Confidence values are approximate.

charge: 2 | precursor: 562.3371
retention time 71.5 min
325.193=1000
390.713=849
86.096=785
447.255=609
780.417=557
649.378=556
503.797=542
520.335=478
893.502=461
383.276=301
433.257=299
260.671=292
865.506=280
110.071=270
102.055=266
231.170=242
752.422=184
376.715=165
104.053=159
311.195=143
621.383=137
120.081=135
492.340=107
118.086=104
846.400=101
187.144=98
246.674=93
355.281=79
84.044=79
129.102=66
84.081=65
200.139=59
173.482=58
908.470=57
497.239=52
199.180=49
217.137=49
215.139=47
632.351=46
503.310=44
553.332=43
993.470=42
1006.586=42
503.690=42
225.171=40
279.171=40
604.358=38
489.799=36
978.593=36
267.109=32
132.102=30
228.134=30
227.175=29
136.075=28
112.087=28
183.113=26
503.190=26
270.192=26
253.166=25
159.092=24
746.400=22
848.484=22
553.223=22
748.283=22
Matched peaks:
84.044 → immonium E-H2O
86.096 → immonium L/I
102.055 → immonium E
104.053 → immonium M
110.071 → immonium H
112.087 → immonium R-NH3
118.086 → y_1
199.180 → LL-CO internal
227.175 → LL internal
231.170 → y_2
253.166 → b_2-NH3
260.671 → b_4++
267.109 → HE internal
270.192 → b_2
325.193 → b_5++
355.281 → a_3
383.276 → b_3
390.713 → b_6++
447.255 → b_7++
492.340 → a_4
503.310 → b_4-NH3
503.797 → b_8++
520.335 → b_4
553.332 → precursor-H2O++
621.383 → a_5
632.351 → b_5-NH3
649.378 → b_5
752.422 → a_6
780.417 → b_6
865.506 → a_7
893.502 → b_7
978.593 → a_8
1006.586 → b_8
Plausible peptides:
* RLLHEMILV, high, 99%
Elemental formula: C51H90N14O12S
Intensity explained: 82%
Backbone bonds with an ion: 7 of 8
Source protein: Coatomer subunit beta (COPB1, P53618)
Position in protein: 93-101
Protein's organism: Homo sapiens
Precursor neutral mass: 1122.660 Da
Residues the ladder does not order: R1-L2

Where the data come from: Species of origin: Homo sapiens. Experimental condition: run type: fraction series; strain: SK-N-MC expressing HLA-A*02:01; material: cells; health: Ewing sarcoma; treatment: interferon gamma; dose: 100 IU/mL; time: 24 h; extract: HLA class I peptides (bb7.2 immunoprecipitation); fraction: 9. The samples were not digested with a protease. Acquired on Orbitrap Fusion with HCD.